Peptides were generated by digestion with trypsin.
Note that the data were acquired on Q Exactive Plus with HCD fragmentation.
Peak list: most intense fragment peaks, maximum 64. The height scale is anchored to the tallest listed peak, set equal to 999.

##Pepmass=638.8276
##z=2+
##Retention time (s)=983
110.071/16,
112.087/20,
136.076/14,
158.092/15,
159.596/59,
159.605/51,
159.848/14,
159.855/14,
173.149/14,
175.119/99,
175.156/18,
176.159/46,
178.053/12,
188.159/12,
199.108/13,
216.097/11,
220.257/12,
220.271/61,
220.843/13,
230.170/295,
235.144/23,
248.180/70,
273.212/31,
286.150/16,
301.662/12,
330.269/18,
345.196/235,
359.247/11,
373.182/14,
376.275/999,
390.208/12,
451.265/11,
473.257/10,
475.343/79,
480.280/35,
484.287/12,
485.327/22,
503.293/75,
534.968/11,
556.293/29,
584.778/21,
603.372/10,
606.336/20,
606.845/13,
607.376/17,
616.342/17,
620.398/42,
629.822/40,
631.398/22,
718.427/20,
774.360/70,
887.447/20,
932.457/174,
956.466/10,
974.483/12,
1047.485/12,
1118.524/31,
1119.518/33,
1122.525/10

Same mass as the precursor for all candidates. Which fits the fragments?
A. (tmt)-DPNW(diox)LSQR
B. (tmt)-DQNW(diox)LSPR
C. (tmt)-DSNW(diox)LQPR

The answer is A. Matches among the b and y ions: 9 for A, 4 for B and 3 for C.

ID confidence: 0.90
Ion assignments: 112.087 immonium R-NH3; 158.092 y1-NH3+; 175.119 y1+; 230.170 cleaved tag; 286.150 y2-NH3+; 345.196 b1+; 373.182 y3-NH3+; 390.208 y3+; 503.293 y4+; 556.293 b3+; 629.822 parent-H2O++; 774.360 b4+; 887.447 b5+; 932.457 y7+; 956.466 b6-H2O+; 974.483 b6+